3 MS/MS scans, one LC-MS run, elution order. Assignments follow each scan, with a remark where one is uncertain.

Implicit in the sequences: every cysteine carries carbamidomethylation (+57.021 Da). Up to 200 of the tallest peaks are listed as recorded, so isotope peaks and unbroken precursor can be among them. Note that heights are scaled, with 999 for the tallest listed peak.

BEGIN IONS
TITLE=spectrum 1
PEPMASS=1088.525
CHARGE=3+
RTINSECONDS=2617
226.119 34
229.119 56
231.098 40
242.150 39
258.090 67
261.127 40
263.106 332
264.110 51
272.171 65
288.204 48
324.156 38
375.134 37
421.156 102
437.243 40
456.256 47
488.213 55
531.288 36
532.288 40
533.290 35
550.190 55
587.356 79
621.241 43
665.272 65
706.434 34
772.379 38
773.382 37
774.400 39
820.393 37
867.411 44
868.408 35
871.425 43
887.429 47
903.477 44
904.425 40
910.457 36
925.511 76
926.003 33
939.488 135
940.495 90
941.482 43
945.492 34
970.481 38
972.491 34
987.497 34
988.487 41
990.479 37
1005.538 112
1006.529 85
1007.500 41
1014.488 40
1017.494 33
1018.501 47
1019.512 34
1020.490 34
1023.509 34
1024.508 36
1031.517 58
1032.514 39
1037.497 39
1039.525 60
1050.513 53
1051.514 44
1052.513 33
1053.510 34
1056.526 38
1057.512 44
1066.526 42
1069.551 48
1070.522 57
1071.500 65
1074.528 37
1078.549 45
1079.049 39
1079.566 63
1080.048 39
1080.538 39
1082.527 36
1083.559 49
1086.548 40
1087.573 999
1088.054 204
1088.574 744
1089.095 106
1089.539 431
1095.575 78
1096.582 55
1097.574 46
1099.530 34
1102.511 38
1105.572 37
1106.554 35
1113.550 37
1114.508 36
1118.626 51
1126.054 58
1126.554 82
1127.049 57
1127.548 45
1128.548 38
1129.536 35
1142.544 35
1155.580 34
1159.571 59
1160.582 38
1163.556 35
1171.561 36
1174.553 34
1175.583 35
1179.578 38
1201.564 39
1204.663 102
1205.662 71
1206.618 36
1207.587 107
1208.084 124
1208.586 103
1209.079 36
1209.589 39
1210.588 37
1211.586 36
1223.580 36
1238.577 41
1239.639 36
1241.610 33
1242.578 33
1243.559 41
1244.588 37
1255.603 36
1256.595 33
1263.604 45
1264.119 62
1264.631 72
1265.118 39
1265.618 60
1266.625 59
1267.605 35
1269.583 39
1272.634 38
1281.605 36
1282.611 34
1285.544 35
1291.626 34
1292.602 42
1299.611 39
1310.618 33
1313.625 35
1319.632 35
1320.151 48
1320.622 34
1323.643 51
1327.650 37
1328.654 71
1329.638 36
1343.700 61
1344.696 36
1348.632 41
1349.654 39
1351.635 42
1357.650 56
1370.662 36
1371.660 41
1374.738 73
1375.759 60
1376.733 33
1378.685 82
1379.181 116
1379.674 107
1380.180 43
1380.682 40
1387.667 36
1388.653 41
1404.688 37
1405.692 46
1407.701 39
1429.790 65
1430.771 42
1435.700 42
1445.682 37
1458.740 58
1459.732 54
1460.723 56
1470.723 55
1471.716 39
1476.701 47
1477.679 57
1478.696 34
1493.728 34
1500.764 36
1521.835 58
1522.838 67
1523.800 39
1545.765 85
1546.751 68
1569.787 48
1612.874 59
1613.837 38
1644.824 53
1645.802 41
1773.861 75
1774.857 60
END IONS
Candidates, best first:
1. SGM(ox)TLTQIYSQYVEVSDALQQEKDENIR as its M+2 isotope	95%
Peak labels: 288.204 is y2; 375.134 is b4-H2O; 488.213 is b5-H2O; 531.288 is y4; 532.288 is y4 13C; 533.290 is y4 13C2; 774.400 is y6; 887.429 is y15²⁺; 1014.488 is y8-NH3; 1018.501 is y17²⁺; 1031.517 is y8; 1032.514 is y8 13C; 1066.526 is prec-CH4SO³⁺; 1082.527 is y18²⁺; 1126.054 is y19²⁺; 1126.554 is y19²⁺ 13C; 1127.049 is y19²⁺ 13C2; 1127.548 is y19²⁺ 13C3; 1142.544 is y9-NH3; 1159.571 is y9; 1160.582 is y9 13C; 1207.587 is y20²⁺; 1208.084 is y20²⁺ 13C; 1208.586 is y20²⁺ 13C2; 1209.079 is y20²⁺ 13C3; 1255.603 is y21-NH3²⁺; 1272.634 is y10; 1299.611 is b23-H2O²⁺; 1319.632 is y22-NH3²⁺; 1343.700 is y11; 1344.696 is y11 13C; 1357.650 is b24-NH3²⁺; 1378.685 is y23²⁺; 1379.181 is y23²⁺ 13C; 1379.674 is y23²⁺ 13C2; 1380.180 is y23²⁺ 13C3; 1458.740 is y12; 1459.732 is y12 13C; 1470.723 is b13-H2O; 1471.716 is b13-H2O 13C; 1545.765 is y13; 1644.824 is y14; 1773.861 is y15; 1774.857 is y15 13C

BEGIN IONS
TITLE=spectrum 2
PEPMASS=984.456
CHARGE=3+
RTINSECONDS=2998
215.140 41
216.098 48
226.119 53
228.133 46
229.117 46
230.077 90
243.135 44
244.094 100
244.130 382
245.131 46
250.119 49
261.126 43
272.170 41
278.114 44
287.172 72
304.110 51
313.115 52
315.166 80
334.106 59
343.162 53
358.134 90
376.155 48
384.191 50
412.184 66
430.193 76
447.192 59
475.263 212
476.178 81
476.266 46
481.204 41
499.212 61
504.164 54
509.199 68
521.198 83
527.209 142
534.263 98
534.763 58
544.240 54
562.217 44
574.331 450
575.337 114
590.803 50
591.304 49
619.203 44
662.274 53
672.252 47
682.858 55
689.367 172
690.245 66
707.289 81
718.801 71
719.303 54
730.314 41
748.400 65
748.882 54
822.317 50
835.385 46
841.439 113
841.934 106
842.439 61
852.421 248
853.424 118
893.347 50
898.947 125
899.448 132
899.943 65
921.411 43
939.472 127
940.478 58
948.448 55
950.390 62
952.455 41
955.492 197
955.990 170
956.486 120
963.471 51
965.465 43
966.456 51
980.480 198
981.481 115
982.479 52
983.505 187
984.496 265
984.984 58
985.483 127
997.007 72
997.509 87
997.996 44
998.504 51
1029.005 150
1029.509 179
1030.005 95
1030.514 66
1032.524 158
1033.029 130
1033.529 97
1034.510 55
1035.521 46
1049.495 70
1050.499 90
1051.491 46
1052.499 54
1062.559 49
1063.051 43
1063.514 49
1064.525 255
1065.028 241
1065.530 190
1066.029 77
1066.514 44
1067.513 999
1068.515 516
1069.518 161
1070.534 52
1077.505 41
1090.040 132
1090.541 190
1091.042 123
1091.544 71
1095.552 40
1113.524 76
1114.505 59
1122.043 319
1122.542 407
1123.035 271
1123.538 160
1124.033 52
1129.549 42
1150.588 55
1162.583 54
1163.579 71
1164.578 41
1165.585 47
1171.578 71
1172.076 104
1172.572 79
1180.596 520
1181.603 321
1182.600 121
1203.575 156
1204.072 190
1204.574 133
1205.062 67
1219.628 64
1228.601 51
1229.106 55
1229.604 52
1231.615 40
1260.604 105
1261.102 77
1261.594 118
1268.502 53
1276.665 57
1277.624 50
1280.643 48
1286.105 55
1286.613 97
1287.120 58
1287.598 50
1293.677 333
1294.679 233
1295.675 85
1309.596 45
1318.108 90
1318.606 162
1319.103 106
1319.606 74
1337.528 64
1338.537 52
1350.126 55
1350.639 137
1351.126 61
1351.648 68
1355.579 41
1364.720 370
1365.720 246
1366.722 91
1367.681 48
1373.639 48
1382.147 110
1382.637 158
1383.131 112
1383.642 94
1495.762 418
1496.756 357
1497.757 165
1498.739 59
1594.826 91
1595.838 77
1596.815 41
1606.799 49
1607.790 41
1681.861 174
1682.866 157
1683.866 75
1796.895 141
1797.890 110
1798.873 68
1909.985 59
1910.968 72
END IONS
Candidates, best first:
1. SVGADNYDAM(ox)LDSVMALISQYDVGRDK as its M+2 isotope	98%
Peak labels: 216.098 is internal SQ; 226.119 is b3-H2O; 228.133 is internal VGA; 229.117 is internal LD; 230.077 is internal DN; 244.094 is internal GAD; 244.130 is b3; 245.131 is b3 13C; 250.119 is internal NY-CO; 261.126 is internal M(ox)L; 278.114 is internal NY; 287.172 is a4; 315.166 is b4; 334.106 is internal DAM(ox); 343.162 is internal VGAD; 358.134 is internal GADN; 376.155 is internal M(ox)LD; 412.184 is b5-H2O; 430.193 is b5; 447.192 is internal DAM(ox)L; 475.263 is y4; 476.266 is y4 13C; 527.209 is b6-NH3; 534.263 is y9²⁺; 534.763 is y9²⁺ 13C; 544.240 is b6; 574.331 is y5; 575.337 is y5 13C; 590.803 is y10²⁺; 591.304 is y10²⁺ 13C; 682.858 is y12²⁺; 689.367 is y6; 707.289 is b7; 822.317 is b8; 835.385 is y7-NH3; 841.439 is y15²⁺; 841.934 is y15²⁺ 13C; 842.439 is y15²⁺ 13C2; 852.421 is y7; 853.424 is y7 13C; 898.947 is y16²⁺; 899.448 is y16²⁺ 13C; 899.943 is y16²⁺ 13C2; 955.492 is y17²⁺; 955.990 is y17²⁺ 13C; 956.486 is y17²⁺ 13C2; 980.480 is y8; 981.481 is y8 13C; 982.479 is y8 13C2; 997.007 is y18-CH4SO²⁺; 997.509 is y18-CH4SO²⁺ 13C; 1029.005 is y18²⁺; 1029.509 is y18²⁺ 13C; 1030.005 is y18²⁺ 13C2; 1030.514 is y18²⁺ 13C3; 1032.524 is y19-CH4SO²⁺; 1033.029 is y19-CH4SO²⁺ 13C; 1033.529 is y19-CH4SO²⁺ 13C2; 1049.495 is y9-H2O; 1050.499 is y9-NH3; 1064.525 is y19²⁺; 1065.028 is y19²⁺ 13C; 1065.530 is y19²⁺ 13C2; 1066.029 is y19²⁺ 13C3; 1067.513 is y9; 1068.515 is y9 13C; 1069.518 is y9 13C2; 1090.040 is y20-CH4SO²⁺; 1090.541 is y20-CH4SO²⁺ 13C; 1091.042 is y20-CH4SO²⁺ 13C2; 1091.544 is y20-CH4SO²⁺ 13C3; 1113.524 is y20-NH3²⁺; 1122.043 is y20²⁺; 1122.542 is y20²⁺ 13C; 1123.035 is y20²⁺ 13C2; 1123.538 is y20²⁺ 13C3; 1162.583 is y10-H2O; 1163.579 is y10-NH3; 1164.578 is y10-NH3 13C; 1165.585 is y10-NH3 13C2; 1171.578 is y21-CH4SO²⁺; 1172.076 is y21-CH4SO²⁺ 13C; 1172.572 is y21-CH4SO²⁺ 13C2; 1180.596 is y10; 1181.603 is y10 13C; 1182.600 is y10 13C2; 1203.575 is y21²⁺; 1204.072 is y21²⁺ 13C; 1204.574 is y21²⁺ 13C2; 1228.601 is y22-CH4SO²⁺; 1229.106 is y22-CH4SO²⁺ 13C; 1229.604 is y22-CH4SO²⁺ 13C2; 1260.604 is y22²⁺; 1261.102 is y22²⁺ 13C; 1261.594 is y22²⁺ 13C2; 1268.502 is b12; 1276.665 is y11-NH3; 1286.105 is y23-CH4SO²⁺; 1286.613 is y23-CH4SO²⁺ 13C; 1287.120 is y23-CH4SO²⁺ 13C2; 1293.677 is y11; 1294.679 is y11 13C; 1295.675 is y11 13C2; 1309.596 is y23-NH3²⁺; 1318.108 is y23²⁺; 1318.606 is y23²⁺ 13C; 1319.103 is y23²⁺ 13C2; 1319.606 is y23²⁺ 13C3; 1337.528 is b13-H2O; 1338.537 is b13-H2O 13C; 1364.720 is y12; 1365.720 is y12 13C; 1366.722 is y12 13C2; 1373.639 is y25-NH3²⁺; 1382.147 is y25²⁺; 1382.637 is y25²⁺ 13C; 1383.131 is y25²⁺ 13C2; 1383.642 is y25²⁺ 13C3; 1495.762 is y13; 1496.756 is y13 13C; 1497.757 is y13 13C2; 1594.826 is y14; 1595.838 is y14 13C; 1681.861 is y15; 1682.866 is y15 13C; 1683.866 is y15 13C2; 1796.895 is y16; 1797.890 is y16 13C; 1909.985 is y17

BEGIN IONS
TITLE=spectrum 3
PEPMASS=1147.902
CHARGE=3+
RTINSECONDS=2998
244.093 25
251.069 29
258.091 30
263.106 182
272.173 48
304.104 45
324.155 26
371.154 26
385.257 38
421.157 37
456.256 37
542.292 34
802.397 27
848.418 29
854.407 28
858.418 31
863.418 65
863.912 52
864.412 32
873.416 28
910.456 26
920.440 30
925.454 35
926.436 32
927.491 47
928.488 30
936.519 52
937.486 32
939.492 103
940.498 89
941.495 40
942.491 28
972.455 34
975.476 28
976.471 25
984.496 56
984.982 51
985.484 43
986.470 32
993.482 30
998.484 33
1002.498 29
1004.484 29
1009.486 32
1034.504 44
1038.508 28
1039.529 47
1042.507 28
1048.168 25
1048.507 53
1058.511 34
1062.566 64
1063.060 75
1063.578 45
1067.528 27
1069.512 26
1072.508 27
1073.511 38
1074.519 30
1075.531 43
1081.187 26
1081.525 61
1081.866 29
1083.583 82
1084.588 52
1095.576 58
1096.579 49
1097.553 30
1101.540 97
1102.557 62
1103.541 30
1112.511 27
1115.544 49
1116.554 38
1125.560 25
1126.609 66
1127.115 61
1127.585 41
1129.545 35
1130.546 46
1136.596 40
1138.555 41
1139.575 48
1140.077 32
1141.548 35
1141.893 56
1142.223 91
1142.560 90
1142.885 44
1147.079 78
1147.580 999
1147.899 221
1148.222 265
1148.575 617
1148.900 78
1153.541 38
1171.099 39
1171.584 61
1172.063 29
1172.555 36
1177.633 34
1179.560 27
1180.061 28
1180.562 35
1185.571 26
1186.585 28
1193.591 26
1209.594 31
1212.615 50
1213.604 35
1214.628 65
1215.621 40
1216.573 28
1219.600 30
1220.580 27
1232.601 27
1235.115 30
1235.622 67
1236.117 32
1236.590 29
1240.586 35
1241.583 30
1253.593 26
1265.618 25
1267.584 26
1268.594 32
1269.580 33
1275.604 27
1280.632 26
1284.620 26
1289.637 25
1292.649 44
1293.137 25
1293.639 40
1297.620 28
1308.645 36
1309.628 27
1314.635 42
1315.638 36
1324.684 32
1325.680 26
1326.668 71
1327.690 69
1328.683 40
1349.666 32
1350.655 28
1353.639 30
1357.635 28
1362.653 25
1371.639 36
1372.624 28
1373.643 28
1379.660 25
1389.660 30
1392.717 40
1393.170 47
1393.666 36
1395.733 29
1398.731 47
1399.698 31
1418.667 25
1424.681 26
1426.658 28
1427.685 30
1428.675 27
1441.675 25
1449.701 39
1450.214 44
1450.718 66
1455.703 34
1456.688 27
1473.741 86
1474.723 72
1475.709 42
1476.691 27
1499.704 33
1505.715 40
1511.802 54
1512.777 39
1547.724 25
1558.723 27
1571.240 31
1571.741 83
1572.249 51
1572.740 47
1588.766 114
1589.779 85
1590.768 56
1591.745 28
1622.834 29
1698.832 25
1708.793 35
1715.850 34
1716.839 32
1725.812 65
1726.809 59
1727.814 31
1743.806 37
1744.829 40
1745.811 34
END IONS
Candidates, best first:
1. SLVDQNSIDKHAFFLHDFNEFAELATYIR as its M+1 isotope	45%
2. SLVDQ(deam)NSIDKHAFFLHDFNEFAELATYIR	15%
3. SLVDQN(deam)SIDKHAFFLHDFNEFAELATYIR	5%
Peak labels under the best match: 542.292 is y9²⁺; 854.407 is y14-H2O²⁺; 863.418 is y14²⁺; 863.912 is y14²⁺ 13C; 864.412 is y14²⁺ 13C2; 936.519 is y8; 972.455 is b9; 975.476 is b17-H2O²⁺; 984.496 is b17²⁺; 984.982 is y16-NH3²⁺; 985.484 is y16-NH3²⁺ 13C; 993.482 is y16²⁺; 1058.511 is y17-NH3²⁺; 1083.583 is y9; 1084.588 is y9 13C; 1102.557 is y18²⁺; 1141.548 is prec-H2O³⁺; 1141.893 is prec-H2O³⁺ 13C; 1142.223 is prec-H2O³⁺ 13C2; 1142.560 is prec-H2O³⁺ 13C3; 1179.560 is b20²⁺; 1180.061 is b20²⁺ 13C; 1180.562 is b20²⁺ 13C2; 1212.615 is y10; 1219.600 is b11-H2O; 1220.580 is b11-NH3; 1235.115 is y20²⁺; 1235.622 is y20²⁺ 13C; 1236.117 is y20²⁺ 13C2; 1292.649 is y21²⁺; 1308.645 is b12; 1309.628 is y11-NH3; 1326.668 is y11; 1392.717 is y23²⁺; 1449.701 is y24²⁺; 1450.214 is y24²⁺ 13C; 1450.718 is y24²⁺ 13C2; 1455.703 is b13; 1456.688 is y12-NH3; 1473.741 is y12; 1571.240 is y26²⁺; 1571.741 is y13-NH3; 1572.740 is y13-NH3 13C; 1588.766 is y13; 1589.779 is y13 13C; 1698.832 is b15-NH3; 1708.793 is y14-NH3; 1715.850 is b15; 1716.839 is b15 13C; 1725.812 is y14; 1726.809 is y14 13C; 1727.814 is y14 13C2

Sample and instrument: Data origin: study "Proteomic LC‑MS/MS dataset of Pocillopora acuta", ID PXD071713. Organism(s): Pocillopora acuta. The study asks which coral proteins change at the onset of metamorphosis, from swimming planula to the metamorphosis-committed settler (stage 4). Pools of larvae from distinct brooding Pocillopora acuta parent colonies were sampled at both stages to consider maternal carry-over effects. Experimental condition: material: whole larvae (pool of 10); time: stage 4 settler. Proteins were digested with trypsin. Recorded with HCD fragmentation (instrument: Q Exactive HF).